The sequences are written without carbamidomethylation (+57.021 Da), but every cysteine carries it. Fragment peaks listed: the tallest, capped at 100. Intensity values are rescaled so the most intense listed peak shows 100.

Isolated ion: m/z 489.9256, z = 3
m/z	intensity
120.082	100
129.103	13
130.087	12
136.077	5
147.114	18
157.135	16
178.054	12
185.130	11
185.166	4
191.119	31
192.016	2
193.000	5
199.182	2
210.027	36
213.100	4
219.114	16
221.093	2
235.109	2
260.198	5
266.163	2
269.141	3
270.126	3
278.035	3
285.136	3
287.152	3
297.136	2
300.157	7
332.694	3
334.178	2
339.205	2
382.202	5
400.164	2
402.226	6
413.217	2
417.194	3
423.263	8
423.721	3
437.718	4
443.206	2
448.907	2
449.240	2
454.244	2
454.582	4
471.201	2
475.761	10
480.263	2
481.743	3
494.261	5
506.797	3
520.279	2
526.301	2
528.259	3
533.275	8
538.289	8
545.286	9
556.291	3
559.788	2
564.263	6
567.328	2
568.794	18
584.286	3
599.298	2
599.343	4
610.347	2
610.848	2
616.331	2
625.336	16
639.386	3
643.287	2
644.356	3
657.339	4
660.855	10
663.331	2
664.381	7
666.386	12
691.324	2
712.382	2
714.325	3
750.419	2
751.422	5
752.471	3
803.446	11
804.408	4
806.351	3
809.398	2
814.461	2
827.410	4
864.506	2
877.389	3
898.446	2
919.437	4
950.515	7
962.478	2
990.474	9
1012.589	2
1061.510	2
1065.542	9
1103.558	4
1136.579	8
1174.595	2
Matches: {"FALADFHKDYLK": "high"}
Molecular formula: C71H102N16O18; Calculated monoisotopic mass: 1466.7558 Da; Error: -0.6 ppm; Intensity explained: 61%; Bond coverage: 11 of 11; Protein: 4Fe-4S ferredoxin (KsCSTR_40350, Q1Q7P0); Taxon: Kuenenia stuttgartiensis; Cleavage: one end was not made by the enzyme
Peaks accounted for:
Imm-F: 120.082
y1-H2O: 129.103
y1-NH3: 130.087
Imm-Y: 136.077
y1: 147.114
internal-AL-CO: 157.135
internal-AL: 185.130
a2: 191.119
b2: 219.114
y2: 260.198
internal-HK: 266.163
internal-FH: 285.136
internal-LAD: 300.157
internal-DFH: 400.164
y6++: 402.226
y3: 423.263
internal-ADFH: 471.201
y7++: 475.761
y4-H2O: 520.279
internal-DFHK: 528.259
y8++: 533.275
y4: 538.289
y9-H2O++: 559.788
y9++: 568.794
y10-H2O++: 616.331
y10++: 625.336
y11++: 660.855
y5: 666.386
y6: 803.446
y7: 950.515
y8: 1065.542
y9: 1136.579

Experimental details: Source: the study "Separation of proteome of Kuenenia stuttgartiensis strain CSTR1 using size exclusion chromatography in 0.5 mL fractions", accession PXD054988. Biological source: Candidatus Kuenenia stuttgartensis. The sample: run type: fraction series; strain: CSTR1; material: cell extract; extract: size exclusion fraction F18 (0.5 mL); fraction: F18. Protease used: trypsin. Mass spectrometer Orbitrap Fusion, fragmentation HCD.